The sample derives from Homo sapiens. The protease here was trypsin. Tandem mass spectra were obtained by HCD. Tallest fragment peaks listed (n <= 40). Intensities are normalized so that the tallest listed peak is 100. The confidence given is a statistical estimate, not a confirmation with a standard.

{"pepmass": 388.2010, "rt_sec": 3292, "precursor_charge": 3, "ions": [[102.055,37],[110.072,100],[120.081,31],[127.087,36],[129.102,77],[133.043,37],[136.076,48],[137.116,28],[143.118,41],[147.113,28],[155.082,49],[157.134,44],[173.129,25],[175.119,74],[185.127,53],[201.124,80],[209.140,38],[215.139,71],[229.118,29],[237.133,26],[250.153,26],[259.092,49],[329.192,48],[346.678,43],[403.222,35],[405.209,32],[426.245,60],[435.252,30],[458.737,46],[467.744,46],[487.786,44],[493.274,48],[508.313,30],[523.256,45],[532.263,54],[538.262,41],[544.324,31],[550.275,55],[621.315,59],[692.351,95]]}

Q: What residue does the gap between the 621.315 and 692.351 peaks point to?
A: Difference 71.036, in line with alanine (A) (residue mass 71.037).

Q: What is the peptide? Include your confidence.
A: VEEIAASKC[Carbamidomethyl]R 99%

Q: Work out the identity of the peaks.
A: 102.06 Imm-E | 133.04 Imm-C(cam) | 175.12 y1+ | 201.12 a2+ | 229.12 b2+ | 346.68 y6++ | 403.22 y7++ | 458.74 y8-H2O++ | 467.74 y8++ | 523.26 y9-H2O++ | 532.26 y9++ | 550.28 y4+ | 621.32 y5+ | 692.35 y6+

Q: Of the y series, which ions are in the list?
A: y1, y4, y5, y6, y7, y8 and y9.

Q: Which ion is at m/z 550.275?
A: mz=550.275; ion=y4+; description=the last 4 residues (SKCR), charge 1+